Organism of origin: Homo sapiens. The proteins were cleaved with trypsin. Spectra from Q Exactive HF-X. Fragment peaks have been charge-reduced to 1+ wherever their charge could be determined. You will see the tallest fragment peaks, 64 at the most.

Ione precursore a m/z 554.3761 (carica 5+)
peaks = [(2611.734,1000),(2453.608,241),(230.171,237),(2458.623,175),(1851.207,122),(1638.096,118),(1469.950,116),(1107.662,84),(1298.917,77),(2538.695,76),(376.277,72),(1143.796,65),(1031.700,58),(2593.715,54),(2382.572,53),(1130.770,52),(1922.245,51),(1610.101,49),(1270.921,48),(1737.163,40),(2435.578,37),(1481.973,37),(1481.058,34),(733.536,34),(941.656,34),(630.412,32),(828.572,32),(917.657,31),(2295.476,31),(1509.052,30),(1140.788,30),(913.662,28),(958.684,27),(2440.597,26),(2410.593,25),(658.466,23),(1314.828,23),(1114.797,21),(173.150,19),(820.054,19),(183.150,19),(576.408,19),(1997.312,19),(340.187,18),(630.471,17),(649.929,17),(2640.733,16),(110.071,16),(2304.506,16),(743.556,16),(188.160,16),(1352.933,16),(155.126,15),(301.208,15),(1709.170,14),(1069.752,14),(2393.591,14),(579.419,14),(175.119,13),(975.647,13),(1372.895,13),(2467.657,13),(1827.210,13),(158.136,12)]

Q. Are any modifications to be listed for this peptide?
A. Yes. Present: a TMT 6/10/11-plex tag on the N-terminus, a TMT 6/10/11-plex tag on K2, a TMT 6/10/11-plex tag on K6, a TMT 6/10/11-plex tag on K14 and a TMT 6/10/11-plex tag on K15.

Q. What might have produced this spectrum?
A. [TMT6plex]-AK[TMT6plex]LGLK[TMT6plex]PLEVNAIK[TMT6plex]K[TMT6plex]
Certainty: very strong
Alternative assignments: -

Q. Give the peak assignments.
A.
cleaved tag: 230.171
b1: 301.208
int PLE: 340.187
y1: 376.277
y7 2+: 630.412
a2: 630.471
b2: 658.466
y2: 733.536
a3: 743.556
b4: 828.572
a5: 913.662
y4: 917.657
b5: 941.656
y5: 1031.700
y6: 1130.770
a6: 1270.921
b6: 1298.917
y8: 1372.895
y9: 1469.950
a8: 1481.058
b8: 1509.052
a9: 1610.101
b9: 1638.096
a10: 1709.170
b10: 1737.163
y10: 1827.210
b11: 1851.207
b12: 1922.245
y12: 1997.312
y14: 2467.657

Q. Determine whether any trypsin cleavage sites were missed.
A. Yes, 2: after K2 and K14.